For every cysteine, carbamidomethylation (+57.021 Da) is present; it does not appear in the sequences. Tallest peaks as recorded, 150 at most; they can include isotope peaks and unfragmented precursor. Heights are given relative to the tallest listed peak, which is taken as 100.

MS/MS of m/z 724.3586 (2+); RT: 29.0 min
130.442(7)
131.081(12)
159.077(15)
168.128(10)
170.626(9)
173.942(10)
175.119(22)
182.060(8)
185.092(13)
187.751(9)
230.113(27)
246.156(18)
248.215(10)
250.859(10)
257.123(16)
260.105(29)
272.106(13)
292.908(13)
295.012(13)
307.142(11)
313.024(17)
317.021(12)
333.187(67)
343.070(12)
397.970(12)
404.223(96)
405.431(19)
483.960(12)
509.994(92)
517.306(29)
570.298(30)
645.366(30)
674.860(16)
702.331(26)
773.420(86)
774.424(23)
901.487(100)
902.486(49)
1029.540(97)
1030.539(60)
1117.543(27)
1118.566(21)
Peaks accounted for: a2 = 131.081; b2 = 159.077; y1 = 175.119; internal ASA = 230.113; y2 = 246.156; internal QQ = 257.123; internal MQ = 260.105; b3-H2O = 272.106; y3 = 333.187; y4 = 404.223; y5 = 517.306; y10-H2O²⁺ = 570.298; y6 = 645.366; y7 = 773.420; y7 13C = 774.424; y8 = 901.487; y8 13C = 902.486; y9 = 1029.540; y9 13C = 1030.539
Candidate: ASMQQQQQLASAR at M+1
Confidence: good
Mods: none
Matched intensity: 68%
From protein: Chromatin target of PRMT1 protein (CHTOP, Q9Y3Y2)
Stretches of unproven order: A1-S2, M3-Q4

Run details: organism=Homo sapiens. The digest was prepared with trypsin. Ion dissociation was performed by HCD.